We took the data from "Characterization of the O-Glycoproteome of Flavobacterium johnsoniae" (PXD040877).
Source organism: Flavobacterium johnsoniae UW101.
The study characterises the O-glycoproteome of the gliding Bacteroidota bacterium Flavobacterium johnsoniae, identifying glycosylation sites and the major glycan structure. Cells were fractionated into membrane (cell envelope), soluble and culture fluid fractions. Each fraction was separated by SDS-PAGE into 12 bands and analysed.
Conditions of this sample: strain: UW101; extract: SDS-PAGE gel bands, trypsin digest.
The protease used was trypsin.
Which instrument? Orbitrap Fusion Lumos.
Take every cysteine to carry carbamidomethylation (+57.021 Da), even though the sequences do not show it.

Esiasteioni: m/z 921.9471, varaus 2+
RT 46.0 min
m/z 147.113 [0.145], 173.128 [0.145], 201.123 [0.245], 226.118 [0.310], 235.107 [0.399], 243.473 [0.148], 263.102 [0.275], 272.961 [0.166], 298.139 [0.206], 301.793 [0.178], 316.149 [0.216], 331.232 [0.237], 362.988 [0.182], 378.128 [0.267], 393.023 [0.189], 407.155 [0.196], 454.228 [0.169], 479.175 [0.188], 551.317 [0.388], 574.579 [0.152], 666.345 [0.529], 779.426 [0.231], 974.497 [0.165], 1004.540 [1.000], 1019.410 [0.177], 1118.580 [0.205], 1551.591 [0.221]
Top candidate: VTDFDFNPQLN[Deamidated]GYAIK
Assignment confidence: firm, 99%
Chemical formula: C85H123N19O27; Mass error: -2.1 ppm; Cleavages seen: 9 of 15; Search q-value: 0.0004; Protein match: Carbamoyl-phosphate synthase, large subunit (carB, A5FNT7); Position in protein: 885-900; Taxon: Flavobacterium johnsoniae; Measured neutral mass: 1841.880 Da; Order not fixed by the main ion series: V1-T2, F4-F6, P8-Q9, G12-Y13, A14-I15
Fragment matches:
m/z 147.113: y1
m/z 331.232: y3
m/z 551.317: y5
m/z 666.345: y6
m/z 779.426: y7
m/z 1004.540: y9
m/z 1118.580: y10
m/z 201.123: b2
m/z 316.149: b3
m/z 298.139: b3-H2O
m/z 173.128: a2
m/z 226.118: int PQ
m/z 235.107: int YA
m/z 263.102: int DF
m/z 378.128: int DFD
m/z 407.155: int N[Deamidated]GYA
m/z 454.228: int PQLN[Deamidated]
m/z 479.175: int TDFD